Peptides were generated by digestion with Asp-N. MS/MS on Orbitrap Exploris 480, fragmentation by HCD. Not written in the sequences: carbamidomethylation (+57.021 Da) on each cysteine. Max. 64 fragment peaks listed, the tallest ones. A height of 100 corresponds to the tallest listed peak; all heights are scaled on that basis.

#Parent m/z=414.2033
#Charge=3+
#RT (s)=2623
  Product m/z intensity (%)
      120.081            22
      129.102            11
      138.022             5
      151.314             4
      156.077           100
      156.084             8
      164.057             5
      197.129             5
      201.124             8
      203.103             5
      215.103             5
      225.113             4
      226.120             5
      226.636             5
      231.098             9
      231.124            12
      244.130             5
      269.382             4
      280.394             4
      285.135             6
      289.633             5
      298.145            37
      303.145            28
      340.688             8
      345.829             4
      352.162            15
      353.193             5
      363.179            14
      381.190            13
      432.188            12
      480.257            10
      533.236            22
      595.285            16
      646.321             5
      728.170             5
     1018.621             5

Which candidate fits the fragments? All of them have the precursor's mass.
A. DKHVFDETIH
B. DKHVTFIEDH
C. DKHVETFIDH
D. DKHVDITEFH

Choice D (DKHVDITEFH). Matched b and y ion counts: 4 for A, 4 for B, 4 for C and 10 for D.

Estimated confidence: 99%
Matched peaks: 156.077 y1 | 298.145 b5++ | 303.145 y2 | 533.236 y4 | 120.081 imm. F | 595.285 b5 | 352.162 internal HVD | 363.179 b3-H2O | 381.190 b3 | 432.188 y3 | 480.257 b4 | 231.098 internal TE | 285.135 y2-H2O | 203.103 internal TE-CO | 646.321 y5 | 226.120 b2-H2O | 244.130 b2 | 289.633 b5-NH3++ | 215.103 internal VD | 353.193 a3